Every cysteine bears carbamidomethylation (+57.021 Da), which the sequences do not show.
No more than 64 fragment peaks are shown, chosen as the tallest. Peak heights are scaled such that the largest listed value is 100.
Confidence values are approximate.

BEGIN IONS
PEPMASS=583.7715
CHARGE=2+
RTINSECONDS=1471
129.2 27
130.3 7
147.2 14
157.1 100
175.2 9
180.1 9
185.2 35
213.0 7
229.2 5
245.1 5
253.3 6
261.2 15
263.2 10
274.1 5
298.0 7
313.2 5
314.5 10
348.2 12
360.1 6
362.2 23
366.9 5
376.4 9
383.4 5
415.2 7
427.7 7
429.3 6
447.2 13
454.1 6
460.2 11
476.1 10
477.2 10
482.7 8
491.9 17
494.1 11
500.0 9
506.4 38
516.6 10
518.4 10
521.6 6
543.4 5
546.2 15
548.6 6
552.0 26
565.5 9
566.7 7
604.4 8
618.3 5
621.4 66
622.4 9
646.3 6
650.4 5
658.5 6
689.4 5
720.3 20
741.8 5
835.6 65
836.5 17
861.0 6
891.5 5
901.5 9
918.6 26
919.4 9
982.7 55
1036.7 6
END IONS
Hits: {"ALM(+15.99)DVDGTSNK": 0.99}
Molecular formula: C46H79N13O20S; Theoretical neutral mass: 1165.5285 Da; Intensity explained: 58%; Bond coverage: 9 of 10; Protein: Enolase (eno, Q9RR60); Measured neutral mass: 1165.528 Da; Order not shown by the fragments: G7-T8
What each peak is: [(129.2, "y1-H2O"), (147.2, "y1"), (157.1, "a2"), (185.2, "b2"), (261.2, "y2"), (348.2, "y3"), (429.3, "b4-H2O"), (447.2, "b4"), (491.9, "y9++"), (506.4, "y5"), (546.2, "b5"), (548.6, "y10++"), (621.4, "y6"), (622.4, "y6 iso1"), (720.3, "y7"), (835.6, "y8"), (836.5, "y8 iso1"), (982.7, "y9")]

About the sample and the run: enzyme=trypsin. The fragmentation method was HCD. Fragments were measured at unit resolution, so match them within 0.5 m/z.